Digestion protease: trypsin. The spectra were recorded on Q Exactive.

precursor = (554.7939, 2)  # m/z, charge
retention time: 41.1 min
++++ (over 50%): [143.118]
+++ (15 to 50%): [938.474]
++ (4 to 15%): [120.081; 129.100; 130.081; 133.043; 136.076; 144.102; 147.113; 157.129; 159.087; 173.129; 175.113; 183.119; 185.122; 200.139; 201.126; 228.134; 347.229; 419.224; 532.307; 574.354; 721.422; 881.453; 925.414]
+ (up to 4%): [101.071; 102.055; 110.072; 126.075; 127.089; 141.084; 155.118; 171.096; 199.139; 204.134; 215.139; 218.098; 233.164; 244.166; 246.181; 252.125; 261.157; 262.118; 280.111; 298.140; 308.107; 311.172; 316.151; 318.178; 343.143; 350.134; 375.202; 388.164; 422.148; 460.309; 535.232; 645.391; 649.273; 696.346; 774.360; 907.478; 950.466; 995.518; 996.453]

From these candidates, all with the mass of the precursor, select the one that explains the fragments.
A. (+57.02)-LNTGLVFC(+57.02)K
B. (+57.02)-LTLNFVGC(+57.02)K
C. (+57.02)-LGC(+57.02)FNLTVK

C fits best.

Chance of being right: 90%
Fragment annotation: y1 +K at 147.113, y2 +V at 246.181, y3 +T at 347.229, y4 +L at 460.309, y5 +N at 574.354, y6 +F at 721.422, y7 +C(+57.02) at 881.453, y8 +G at 938.474, b2 +(+57.02)-LG at 228.134, b3 +C(+57.02) at 388.164, b4 +F at 535.232, b5 +N at 649.273, y1-H2O at 129.100, a1 at 143.118, a2 at 200.139, int(LT) at 215.139, int(FN) at 262.118, int(C(+57.02)F-CO) at 280.111, int(C(+57.02)F) at 308.107, int(FNL) at 375.202, int(C(+57.02)FN) at 422.148, F immonium at 120.081, C(cam) immonium at 133.043